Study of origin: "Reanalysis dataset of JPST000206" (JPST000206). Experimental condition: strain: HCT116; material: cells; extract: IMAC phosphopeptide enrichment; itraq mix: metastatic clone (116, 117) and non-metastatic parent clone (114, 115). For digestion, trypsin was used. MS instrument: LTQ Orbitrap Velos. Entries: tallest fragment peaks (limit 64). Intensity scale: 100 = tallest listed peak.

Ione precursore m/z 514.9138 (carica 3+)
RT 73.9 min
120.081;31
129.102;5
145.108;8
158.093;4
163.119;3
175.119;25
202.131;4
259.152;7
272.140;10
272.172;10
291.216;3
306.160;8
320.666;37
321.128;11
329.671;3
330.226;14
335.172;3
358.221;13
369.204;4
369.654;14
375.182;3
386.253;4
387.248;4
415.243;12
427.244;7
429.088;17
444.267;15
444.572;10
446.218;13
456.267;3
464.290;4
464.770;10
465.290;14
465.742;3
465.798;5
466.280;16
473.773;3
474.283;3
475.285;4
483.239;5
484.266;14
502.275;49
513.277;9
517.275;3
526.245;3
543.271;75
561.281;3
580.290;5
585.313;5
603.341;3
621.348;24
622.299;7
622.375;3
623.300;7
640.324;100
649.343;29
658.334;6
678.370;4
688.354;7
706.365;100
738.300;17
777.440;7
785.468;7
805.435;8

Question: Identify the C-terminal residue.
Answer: The residue is arginine (R).

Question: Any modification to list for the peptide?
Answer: Yes, specifically an iTRAQ 4-plex tag on the N-terminus and phosphorylation on S12.

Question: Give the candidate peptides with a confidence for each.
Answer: [+144.1021]-GGVSGFGVPPAS[+79.9663]MR
Match confidence: confident
Could also be: n/a

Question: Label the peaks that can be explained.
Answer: {"120.081": "F immonium", "145.108": "intact tag", "158.093": "y1-NH3", "175.119": "y1", "202.131": "b1", "259.152": "b2", "272.140": "y5-H3PO4²⁺", "306.160": "y2", "320.666": "y6-H3PO4²⁺", "321.128": "y5²⁺", "330.226": "a3", "358.221": "b3", "369.654": "y6²⁺", "375.182": "y3-H3PO4", "427.244": "b4-H2O", "446.218": "y4-H3PO4", "474.283": "a5", "484.266": "b5-H2O", "502.275": "b5", "543.271": "y5-H3PO4", "621.348": "a6", "640.324": "y6-H3PO4", "649.343": "b6", "678.370": "a7", "688.354": "b7-H2O", "706.365": "b7", "738.300": "y6", "777.440": "a8", "805.435": "b8"}

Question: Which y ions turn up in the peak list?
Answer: y1, y2, y5 and y6.

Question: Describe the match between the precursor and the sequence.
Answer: The mass error is +0.8 ppm, as the calculated m/z is 514.9134.